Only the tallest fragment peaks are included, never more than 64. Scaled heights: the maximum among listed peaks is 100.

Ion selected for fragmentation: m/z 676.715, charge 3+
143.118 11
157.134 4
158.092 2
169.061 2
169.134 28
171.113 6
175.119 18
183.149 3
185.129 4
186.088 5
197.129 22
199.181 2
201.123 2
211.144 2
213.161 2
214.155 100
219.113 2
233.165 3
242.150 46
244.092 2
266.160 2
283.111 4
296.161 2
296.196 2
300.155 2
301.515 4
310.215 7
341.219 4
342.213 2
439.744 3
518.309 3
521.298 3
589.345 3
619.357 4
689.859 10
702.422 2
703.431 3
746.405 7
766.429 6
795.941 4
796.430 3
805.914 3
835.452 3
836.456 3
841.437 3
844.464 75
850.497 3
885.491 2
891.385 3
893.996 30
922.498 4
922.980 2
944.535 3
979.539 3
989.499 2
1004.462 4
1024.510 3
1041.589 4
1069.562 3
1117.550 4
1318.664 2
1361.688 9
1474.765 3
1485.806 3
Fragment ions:
| m/z | ion |
|---|---|
| 175.119 | y1 +R |
| 619.357 | y5 |
| 766.429 | y6 +F |
| 1024.510 | y8 +EE |
| 689.859 | y11++ +PTR |
| 746.405 | y12++ +L |
| 795.941 | y13++ +V |
| 844.464 | y14++ +P |
| 893.996 | y15++ +V |
| 242.150 | b2 +(cam)-AI |
| 341.219 | b3 +V |
| 835.452 | b14++ |
| 158.092 | y1-NH3 |
| 342.213 | y3-NH3 |
| 1361.688 | y11-NH3 |
| 1474.765 | y12-NH3 |
| 885.491 | y15-NH3++ |
| 214.155 | a2 |
| 157.134 | internal AI-CO |
| 169.134 | internal VP-CO |
| 183.149 | internal LP-CO |
| 185.129 | internal AI |
| 197.129 | internal VP |
| 211.144 | internal LP |
| 213.161 | internal IV |
| 296.196 | internal VPV |
| 310.215 | internal IVP |
Call: (cam)-AIVPVLPTREEFPYAIR (65%) or another sequence or form (35%)
Observed mass: 2027.123 Da

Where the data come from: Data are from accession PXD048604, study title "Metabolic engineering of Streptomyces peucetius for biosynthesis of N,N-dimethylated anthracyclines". The sample was taken from Streptomyces peucetius subsp. caesius. The digest was prepared with trypsin. Setup: Q Exactive HF, HCD.